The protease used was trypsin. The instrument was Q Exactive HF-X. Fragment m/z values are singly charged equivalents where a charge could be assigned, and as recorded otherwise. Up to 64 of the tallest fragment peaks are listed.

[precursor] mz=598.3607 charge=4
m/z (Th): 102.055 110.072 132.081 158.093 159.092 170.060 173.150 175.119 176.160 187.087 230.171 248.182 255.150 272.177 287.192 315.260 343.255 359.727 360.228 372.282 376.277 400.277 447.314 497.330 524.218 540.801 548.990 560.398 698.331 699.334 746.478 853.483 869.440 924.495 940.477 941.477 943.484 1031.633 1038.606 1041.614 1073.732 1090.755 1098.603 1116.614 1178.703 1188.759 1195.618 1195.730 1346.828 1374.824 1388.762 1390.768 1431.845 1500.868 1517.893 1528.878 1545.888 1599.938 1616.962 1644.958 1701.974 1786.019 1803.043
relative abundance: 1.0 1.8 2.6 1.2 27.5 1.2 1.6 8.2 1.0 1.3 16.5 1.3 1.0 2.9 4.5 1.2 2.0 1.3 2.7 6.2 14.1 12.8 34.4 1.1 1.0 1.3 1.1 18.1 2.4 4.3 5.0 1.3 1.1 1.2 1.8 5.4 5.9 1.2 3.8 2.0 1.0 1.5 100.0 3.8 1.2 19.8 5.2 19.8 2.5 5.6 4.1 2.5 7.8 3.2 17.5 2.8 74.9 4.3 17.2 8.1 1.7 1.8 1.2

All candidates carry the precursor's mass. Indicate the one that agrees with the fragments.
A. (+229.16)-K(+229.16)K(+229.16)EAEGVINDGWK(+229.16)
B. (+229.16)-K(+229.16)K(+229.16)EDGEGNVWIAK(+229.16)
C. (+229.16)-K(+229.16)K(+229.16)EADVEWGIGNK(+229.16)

The answer is B, (+229.16)-K(+229.16)K(+229.16)EDGEGNVWIAK(+229.16). b and y ions with a match: 2 for A, 11 for B and 2 for C.

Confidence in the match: secure
Explained peaks:
| m/z | ion |
|---|---|
| 376.277 | y1 |
| 447.314 | y2 |
| 560.398 | y3 |
| 746.478 | y4 |
| 1073.732 | b3 |
| 1188.759 | b4 |
| 1374.824 | b6 |
| 1431.845 | b7 |
| 1545.888 | b8 |
| 1644.958 | b9 |
| 548.990 | b9^3 |
| 1346.828 | a6 |
| 1517.893 | a8 |
| 1616.962 | a9 |
| 102.055 | imm. E |
| 159.092 | imm. W |
| 230.171 | intact tag |